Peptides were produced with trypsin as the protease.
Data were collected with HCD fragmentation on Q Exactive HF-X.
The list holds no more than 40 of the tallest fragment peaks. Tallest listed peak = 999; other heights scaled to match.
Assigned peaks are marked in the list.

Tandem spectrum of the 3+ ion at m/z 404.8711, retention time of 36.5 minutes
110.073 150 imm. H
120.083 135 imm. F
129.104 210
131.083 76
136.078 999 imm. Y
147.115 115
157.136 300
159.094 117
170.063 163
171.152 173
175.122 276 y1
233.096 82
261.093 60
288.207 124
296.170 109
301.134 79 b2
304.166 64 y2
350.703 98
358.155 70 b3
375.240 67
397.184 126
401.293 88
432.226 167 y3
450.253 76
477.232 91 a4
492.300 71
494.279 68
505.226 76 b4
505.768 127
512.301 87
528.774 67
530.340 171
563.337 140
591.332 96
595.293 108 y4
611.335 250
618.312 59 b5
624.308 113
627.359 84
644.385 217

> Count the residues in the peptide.
It contains 9 residues.

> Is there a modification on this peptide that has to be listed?
No.

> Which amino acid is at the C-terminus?
Arginine, i.e. R.

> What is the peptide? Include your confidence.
{"YHGFIYQER": "near certain"}

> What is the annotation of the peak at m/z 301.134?
The peak at m/z 301.134 comes from b2, that is, the first 2 residues (YH), charge 1+.

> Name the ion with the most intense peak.
That peak, m/z 136.078, is imm. Y: the immonium ion of tyrosine.

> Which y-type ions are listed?
y1, y2, y3 and y4.